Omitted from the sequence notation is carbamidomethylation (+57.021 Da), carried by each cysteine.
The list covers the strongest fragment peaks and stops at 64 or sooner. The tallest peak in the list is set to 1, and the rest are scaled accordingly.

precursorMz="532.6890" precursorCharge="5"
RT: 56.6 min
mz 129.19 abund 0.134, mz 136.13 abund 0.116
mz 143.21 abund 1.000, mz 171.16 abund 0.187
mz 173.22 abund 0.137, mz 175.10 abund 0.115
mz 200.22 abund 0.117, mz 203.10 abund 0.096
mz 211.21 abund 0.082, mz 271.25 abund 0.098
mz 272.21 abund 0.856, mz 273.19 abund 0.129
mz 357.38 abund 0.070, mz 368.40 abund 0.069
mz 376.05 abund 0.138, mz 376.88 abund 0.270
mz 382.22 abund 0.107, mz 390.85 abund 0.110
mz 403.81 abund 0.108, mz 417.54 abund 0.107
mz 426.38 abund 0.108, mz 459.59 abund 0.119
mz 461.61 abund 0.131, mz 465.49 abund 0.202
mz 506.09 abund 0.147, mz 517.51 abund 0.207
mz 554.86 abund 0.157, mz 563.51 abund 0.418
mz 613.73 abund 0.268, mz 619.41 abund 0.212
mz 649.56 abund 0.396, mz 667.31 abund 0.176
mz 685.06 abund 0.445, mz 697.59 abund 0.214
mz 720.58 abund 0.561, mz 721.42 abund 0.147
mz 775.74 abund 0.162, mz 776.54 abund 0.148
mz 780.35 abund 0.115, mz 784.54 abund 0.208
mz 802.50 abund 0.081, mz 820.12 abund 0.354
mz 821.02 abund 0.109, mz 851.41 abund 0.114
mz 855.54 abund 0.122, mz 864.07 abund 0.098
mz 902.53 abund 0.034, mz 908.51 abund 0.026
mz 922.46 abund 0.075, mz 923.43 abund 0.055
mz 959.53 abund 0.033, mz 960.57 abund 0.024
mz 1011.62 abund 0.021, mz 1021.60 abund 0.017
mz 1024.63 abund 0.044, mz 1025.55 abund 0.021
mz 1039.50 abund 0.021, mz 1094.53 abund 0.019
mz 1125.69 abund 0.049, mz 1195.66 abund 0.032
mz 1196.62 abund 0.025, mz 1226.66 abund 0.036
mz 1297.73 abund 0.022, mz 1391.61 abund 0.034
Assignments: 143.21 [a2], 720.58 [y13++], 685.06 [y12++], 563.51 [y9++], 649.56 [y11++], 820.12 [y15++], 784.54 [y14++], 171.16 [b2], 129.19 [y1-H2O], 855.54 [y16++], 922.46 [a9], 1125.69 [y9], 1024.63 [y8], 1226.66 [y10], 1297.73 [y11], 1025.55 [y8 M+1], 1011.62 [b20++], 1021.60 [b10]
Interpretation: GISLSHQNLAAQAAATTEKELHQLK
Match confidence: 0.90
Mods: none; Elemental formula: C114H191N35O38; Precursor mass error: -0.1 ppm; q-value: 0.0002; Source protein: Capping protein inhibiting regulator of actin like (Cracdl, F7B0R9); Position in protein: 597-621; Measured neutral mass: 2658.409 Da; Order not shown by the fragments: G1-I2, S3-L9, E18-E20, L21-K25

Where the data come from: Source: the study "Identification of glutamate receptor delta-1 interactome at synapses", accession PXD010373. Sample origin: Mus musculus. Sample details: strain: Swiss; material: brain synaptic membrane fraction; time: postnatal day 15; extract: immunoprecipitation, on-bead tryptic digest. Protease for the digest: trypsin. How were the spectra acquired? On Orbitrap Fusion Lumos, using HCD. The fragment scans are low resolution (about ±0.5 m/z).